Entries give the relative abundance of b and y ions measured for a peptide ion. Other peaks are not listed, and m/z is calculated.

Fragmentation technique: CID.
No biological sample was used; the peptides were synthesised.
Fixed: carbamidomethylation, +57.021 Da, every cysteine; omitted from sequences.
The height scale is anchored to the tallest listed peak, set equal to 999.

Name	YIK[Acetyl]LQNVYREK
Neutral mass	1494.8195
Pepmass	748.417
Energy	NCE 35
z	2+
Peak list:
276.155 ... 30 = y2
277.155 ... 80 = b2
432.257 ... 180 = y3
447.260 ... 709 = b3
468.749 ... 10 = y7 2+
525.291 ... 30 = y8 2+
532.792 ... 40 = b8 2+
560.344 ... 190 = b4
595.320 ... 509 = y4
610.843 ... 999 = b9 2+
666.885 ... 160 = y10 2+
675.364 ... 50 = b10 2+
688.403 ... 60 = b5
694.388 ... 190 = y5
802.446 ... 30 = b6
808.431 ... 480 = y6
901.514 ... 130 = b7
936.490 ... 689 = y7
1049.574 ... 859 = y8
1064.578 ... 50 = b8
1219.679 ... 360 = y9
1220.679 ... 190 = b9
1332.763 ... 10 = y10
1349.721 ... 170 = b10

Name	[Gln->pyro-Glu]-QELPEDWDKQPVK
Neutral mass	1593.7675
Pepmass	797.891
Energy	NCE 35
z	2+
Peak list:
343.234 ... 220 = y3
354.166 ... 10 = b3
450.751 ... 30 = y7 2+
451.219 ... 20 = b4
471.293 ... 40 = y4
508.264 ... 60 = y8 2+
572.785 ... 20 = y9 2+
580.261 ... 20 = b5
599.388 ... 340 = y5
621.312 ... 999 = y10 2+
626.778 ... 10 = b10 2+
677.854 ... 140 = y11 2+
695.288 ... 40 = b6
714.414 ... 150 = y6
881.368 ... 100 = b7
900.494 ... 370 = y7
996.395 ... 20 = b8
1015.521 ... 230 = y8
1124.490 ... 20 = b9
1144.563 ... 70 = y9
1241.616 ... 110 = y10
1252.548 ... 180 = b10
1448.669 ... 50 = b12

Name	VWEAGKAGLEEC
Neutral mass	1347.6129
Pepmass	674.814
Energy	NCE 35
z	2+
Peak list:
286.155 ... 390 = b2
308.091 ... 90 = y2
400.208 ... 20 = b8 2+
415.198 ... 230 = b3
432.200 ... 20 = y8 2+
437.134 ... 90 = y3
456.751 ... 30 = b9 2+
486.235 ... 250 = b4
521.272 ... 20 = b10 2+
532.240 ... 40 = y10 2+
543.256 ... 160 = b5
550.218 ... 130 = y4
585.793 ... 350 = b11 2+
607.239 ... 250 = y5
625.280 ... 430 = y11 2+
742.388 ... 130 = b7
799.410 ... 140 = b8
806.371 ... 130 = y7
863.393 ... 699 = y8
912.494 ... 310 = b9
934.430 ... 599 = y9
1041.536 ... 300 = b10
1063.472 ... 999 = y10
1170.579 ... 400 = b11

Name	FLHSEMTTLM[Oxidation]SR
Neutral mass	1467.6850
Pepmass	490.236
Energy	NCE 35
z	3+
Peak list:
199.613 ... 10 = b3 2+
205.097 ... 20 = y3 2+
261.160 ... 40 = b2
262.151 ... 40 = y2
312.163 ... 20 = y5 2+
362.687 ... 20 = y6 2+
373.171 ... 50 = b6 2+
398.219 ... 50 = b3
409.186 ... 150 = y3
423.694 ... 40 = b7 2+
428.207 ... 40 = y7 2+
474.218 ... 120 = b8 2+
522.270 ... 330 = y4
530.760 ... 30 = b9 2+
536.244 ... 10 = y9 2+
604.278 ... 20 = b10 2+
604.774 ... 40 = y10 2+
614.293 ... 10 = b5
623.318 ... 999 = y5
647.794 ... 10 = b11 2+
661.316 ... 10 = y11 2+
724.366 ... 30 = y6
745.334 ... 20 = b6
846.381 ... 20 = b7
947.429 ... 10 = b8

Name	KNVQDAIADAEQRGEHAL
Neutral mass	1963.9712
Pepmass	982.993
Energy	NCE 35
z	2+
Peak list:
340.198 ... 30 = y3
470.272 ... 10 = b4
513.764 ... 20 = b10 2+
526.262 ... 30 = y5
563.268 ... 20 = y10 2+
578.286 ... 20 = b11 2+
585.299 ... 110 = b5
598.786 ... 30 = y11 2+
642.315 ... 20 = b12 2+
655.328 ... 30 = y12 2+
656.336 ... 40 = b6
682.363 ... 40 = y6
720.365 ... 40 = b13 2+
748.360 ... 30 = y14 2+
769.420 ... 80 = b7
810.422 ... 140 = y7
812.390 ... 20 = y15 2+
813.398 ... 30 = b15 2+
840.457 ... 60 = b8
861.924 ... 80 = y16 2+
881.927 ... 240 = b16 2+
917.446 ... 999 = b17 2+
918.945 ... 340 = y17 2+
939.464 ... 60 = y8
955.484 ... 240 = b9
1010.501 ... 290 = y9
1026.521 ... 10 = b10
1125.528 ... 90 = y10
1155.564 ... 40 = b11
1196.565 ... 200 = y11
1309.650 ... 80 = y12
1380.687 ... 190 = y13
1439.724 ... 20 = b13
1495.714 ... 50 = y14
1496.745 ... 40 = b14
1623.772 ... 10 = y15
1625.788 ... 50 = b15
1722.841 ... 20 = y16

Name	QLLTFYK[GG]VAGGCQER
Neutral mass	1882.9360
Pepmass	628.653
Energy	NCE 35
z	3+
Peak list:
242.150 ... 30 = b2
296.629 ... 20 = y4 2+
304.162 ... 30 = y2
325.140 ... 30 = y5 2+
353.650 ... 40 = y6 2+
355.234 ... 40 = b3
389.169 ... 190 = y7 2+
432.220 ... 50 = y3
438.703 ... 210 = y8 2+
456.282 ... 30 = b4
504.779 ... 70 = b7 2+
554.313 ... 30 = b8 2+
559.772 ... 180 = y9 2+
592.251 ... 100 = y4
603.350 ... 60 = b5
618.343 ... 20 = b10 2+
641.304 ... 370 = y10 2+
649.272 ... 220 = y5
706.294 ... 999 = y6
714.838 ... 440 = y11 2+
726.869 ... 10 = b12 2+
765.362 ... 380 = y12 2+
766.413 ... 180 = b6
777.331 ... 589 = y7
821.904 ... 400 = y13 2+
855.419 ... 30 = b14 2+
876.399 ... 200 = y8
878.446 ... 30 = y14 2+

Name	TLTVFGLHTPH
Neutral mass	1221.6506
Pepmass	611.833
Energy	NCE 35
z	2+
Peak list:
215.139 ... 90 = b2
253.130 ... 120 = y2
302.664 ... 40 = y5 2+
316.187 ... 110 = b3
331.174 ... 10 = y6 2+
354.177 ... 110 = y3
404.709 ... 160 = y7 2+
415.255 ... 50 = b4
435.248 ... 30 = b8 2+
454.243 ... 140 = y8 2+
485.771 ... 40 = b9 2+
491.236 ... 150 = y4
504.767 ... 999 = y9 2+
534.298 ... 70 = b10 2+
561.309 ... 90 = y10 2+
562.324 ... 70 = b5
604.320 ... 60 = y5
661.342 ... 480 = y6
732.429 ... 30 = b7
808.410 ... 849 = y7
869.488 ... 270 = b8
907.478 ... 210 = y8
970.536 ... 190 = b9
1008.526 ... 330 = y9
1067.588 ... 80 = b10

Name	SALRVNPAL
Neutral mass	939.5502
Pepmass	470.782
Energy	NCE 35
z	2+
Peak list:
300.192 ... 140 = y3
321.190 ... 10 = b6 2+
369.716 ... 210 = b7 2+
391.748 ... 380 = y7 2+
405.235 ... 999 = b8 2+
414.235 ... 20 = y4
428.262 ... 10 = b4
527.330 ... 20 = b5
641.373 ... 200 = b6
782.488 ... 20 = y7
809.463 ... 90 = b8

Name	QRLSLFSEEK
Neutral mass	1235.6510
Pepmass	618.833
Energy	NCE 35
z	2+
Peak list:
276.155 ... 300 = y2
285.167 ... 60 = b2
299.687 ... 20 = b5 2+
373.221 ... 20 = b6 2+
376.695 ... 40 = y6 2+
398.251 ... 50 = b3
405.198 ... 40 = y3
416.737 ... 20 = b7 2+
481.259 ... 20 = b8 2+
485.283 ... 70 = b4
492.230 ... 240 = y4
545.780 ... 80 = b9 2+
554.803 ... 30 = y9 2+
598.367 ... 160 = b5
639.298 ... 140 = y5
745.436 ... 380 = b6
752.383 ... 60 = y6
832.468 ... 180 = b7
839.415 ... 90 = y7
952.499 ... 160 = y8
961.510 ... 999 = b8
1090.553 ... 589 = b9
1108.600 ... 80 = y9

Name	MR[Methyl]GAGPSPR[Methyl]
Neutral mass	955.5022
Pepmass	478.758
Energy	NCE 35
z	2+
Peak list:
189.135 ... 90 = y1
286.187 ... 70 = y2
302.165 ... 90 = b2
328.180 ... 20 = y7 2+
359.186 ... 30 = b3
373.219 ... 20 = y3
384.695 ... 40 = b8 2+
413.238 ... 60 = y8 2+
430.223 ... 60 = b4
470.272 ... 999 = y4
487.245 ... 40 = b5
527.294 ... 170 = y5
584.297 ... 20 = b6
598.331 ... 100 = y6
655.352 ... 699 = y7
671.329 ... 300 = b7
768.382 ... 80 = b8

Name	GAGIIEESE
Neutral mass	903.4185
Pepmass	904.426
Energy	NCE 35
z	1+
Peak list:
299.171 ... 30 = b4
364.135 ... 30 = y3
412.255 ... 121 = b5
493.178 ... 76 = y4
541.298 ... 197 = b6
606.262 ... 182 = y5
670.341 ... 530 = b7
719.346 ... 76 = y6
757.373 ... 999 = b8
776.367 ... 151 = y7
847.404 ... 30 = y8

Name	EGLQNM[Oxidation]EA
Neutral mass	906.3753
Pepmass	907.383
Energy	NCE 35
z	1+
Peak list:
366.133 ... 244 = y3
428.214 ... 97 = b4
480.176 ... 901 = y4
542.257 ... 195 = b5
608.234 ... 560 = y5
689.292 ... 317 = b6
721.319 ... 341 = y6
778.340 ... 49 = y7
818.335 ... 999 = b7

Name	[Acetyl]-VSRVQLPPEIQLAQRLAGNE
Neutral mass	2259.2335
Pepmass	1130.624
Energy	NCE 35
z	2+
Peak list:
385.219 ... 100 = b3
484.288 ... 50 = b4
503.246 ... 10 = y5
550.296 ... 20 = y10 2+
581.335 ... 20 = b10 2+
612.346 ... 250 = b5
659.347 ... 40 = y6
701.906 ... 20 = b12 2+
725.430 ... 579 = b6
768.412 ... 190 = y14 2+
787.406 ... 40 = y7
822.483 ... 50 = b7
858.443 ... 100 = y8
879.505 ... 260 = b15 2+
888.984 ... 20 = y16 2+
919.536 ... 30 = b8
936.047 ... 70 = b16 2+
971.527 ... 160 = y9
1000.076 ... 80 = b18 2+
1016.569 ... 120 = y18 2+
1048.579 ... 719 = b9
1057.097 ... 859 = b19 2+
1060.085 ... 50 = y19 2+
1099.585 ... 140 = y10
1161.663 ... 90 = b10
1212.670 ... 539 = y11
1289.721 ... 130 = b11
1341.712 ... 50 = y12
1402.805 ... 90 = b12
1438.765 ... 110 = y13
1473.842 ... 110 = b13
1535.818 ... 999 = y14
1601.901 ... 50 = b14
1648.902 ... 100 = y15
1776.960 ... 30 = y16
1876.029 ... 70 = y17